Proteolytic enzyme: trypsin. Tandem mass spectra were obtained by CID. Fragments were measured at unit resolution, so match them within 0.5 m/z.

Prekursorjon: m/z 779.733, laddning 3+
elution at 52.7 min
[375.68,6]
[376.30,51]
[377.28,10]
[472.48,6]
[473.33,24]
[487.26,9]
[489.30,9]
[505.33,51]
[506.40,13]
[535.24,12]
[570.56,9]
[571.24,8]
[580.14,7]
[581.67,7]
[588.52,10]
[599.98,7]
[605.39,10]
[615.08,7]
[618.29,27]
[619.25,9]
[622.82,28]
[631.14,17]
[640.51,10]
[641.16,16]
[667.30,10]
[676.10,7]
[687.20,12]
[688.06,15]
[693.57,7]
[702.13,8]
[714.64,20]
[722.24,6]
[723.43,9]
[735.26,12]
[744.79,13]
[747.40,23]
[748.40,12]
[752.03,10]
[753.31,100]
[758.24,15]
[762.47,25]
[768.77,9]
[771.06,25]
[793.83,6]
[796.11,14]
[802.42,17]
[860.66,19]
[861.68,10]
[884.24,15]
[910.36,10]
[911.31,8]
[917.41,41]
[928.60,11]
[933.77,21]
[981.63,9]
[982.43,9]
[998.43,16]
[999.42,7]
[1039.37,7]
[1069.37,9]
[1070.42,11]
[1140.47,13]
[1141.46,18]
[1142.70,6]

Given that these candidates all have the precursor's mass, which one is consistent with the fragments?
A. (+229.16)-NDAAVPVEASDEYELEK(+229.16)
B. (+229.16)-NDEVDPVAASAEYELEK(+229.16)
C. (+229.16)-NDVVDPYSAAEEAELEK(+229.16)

B = (+229.16)-NDEVDPVAASAEYELEK(+229.16). Ion matches (b and y): 7 for A, 13 for B and 5 for C.

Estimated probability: 99%
Fragment ions: y1 at 376.30, y2 at 505.33, y3 at 618.29, y4 at 747.40, y5 at 910.36, y6 at 1039.37, y12++ at 768.77, b4 at 687.20, b5 at 802.42, b7 at 998.43, b8 at 1069.37, b8++ at 535.24, b9 at 1140.47, b12++ at 714.64, b13++ at 796.11, b14++ at 860.66, b15++ at 917.41, b16++ at 981.63, y2-H2O at 487.26, b10-H2O++ at 605.39, b3-NH3 or b9++ at 571.24, y1 iso1 at 377.28, y2 iso1 at 506.40, y3 iso1 at 619.25, y4 iso1 at 748.40, b7 iso1 at 999.42